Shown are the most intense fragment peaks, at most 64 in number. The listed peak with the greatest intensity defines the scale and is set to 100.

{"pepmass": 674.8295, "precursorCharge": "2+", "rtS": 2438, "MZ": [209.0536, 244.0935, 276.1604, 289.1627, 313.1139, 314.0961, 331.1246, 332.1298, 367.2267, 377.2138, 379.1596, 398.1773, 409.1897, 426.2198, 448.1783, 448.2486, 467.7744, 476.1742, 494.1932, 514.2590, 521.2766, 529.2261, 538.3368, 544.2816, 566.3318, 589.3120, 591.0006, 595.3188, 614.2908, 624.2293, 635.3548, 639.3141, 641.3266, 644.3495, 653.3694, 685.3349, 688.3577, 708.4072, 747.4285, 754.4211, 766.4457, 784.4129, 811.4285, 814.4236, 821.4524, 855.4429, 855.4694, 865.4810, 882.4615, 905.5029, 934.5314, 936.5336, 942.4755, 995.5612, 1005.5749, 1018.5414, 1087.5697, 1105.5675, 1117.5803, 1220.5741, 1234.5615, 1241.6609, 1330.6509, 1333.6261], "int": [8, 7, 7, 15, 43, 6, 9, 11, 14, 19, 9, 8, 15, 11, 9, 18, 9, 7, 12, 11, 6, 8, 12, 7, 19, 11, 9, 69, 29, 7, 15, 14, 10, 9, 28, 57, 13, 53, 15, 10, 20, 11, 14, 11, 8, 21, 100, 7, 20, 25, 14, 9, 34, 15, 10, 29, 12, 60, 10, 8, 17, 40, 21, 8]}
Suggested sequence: DQSYFLFATTR
Probability correct: 99%
Mass error: -1.1 ppm | Intensity explained: 41%
Identified fragments: 244.0935 -> b2, 289.1627 -> y5-H2O 2+, 313.1139 -> b3-H2O, 314.0961 -> b3-NH3, 331.1246 -> b3, 377.2138 -> y3, 379.1596 -> internal QSY, 448.2486 -> y4, 476.1742 -> b4-H2O, 494.1932 -> b4, 544.2816 -> y9-H2O 2+, 595.3188 -> y5, 624.2293 -> b5-NH3, 708.4072 -> y6, 855.4694 -> y7, 1018.5414 -> y8, 1087.5697 -> y9-H2O, 1105.5675 -> y9
Apparently also in the isolation window: SEPGAGLGLSLVSAVATSHGGR (3+), giving 426.2198 -> y4, 685.3349 -> y7, 855.4429 -> y9, 942.4755 -> y10, 1241.6609 -> y13

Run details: The material is from Caulobacter vibrioides NA1000. Experimental condition: strain: NA1000; material: whole cells. Enzyme: trypsin. What were the spectra measured on? timsTOF Pro.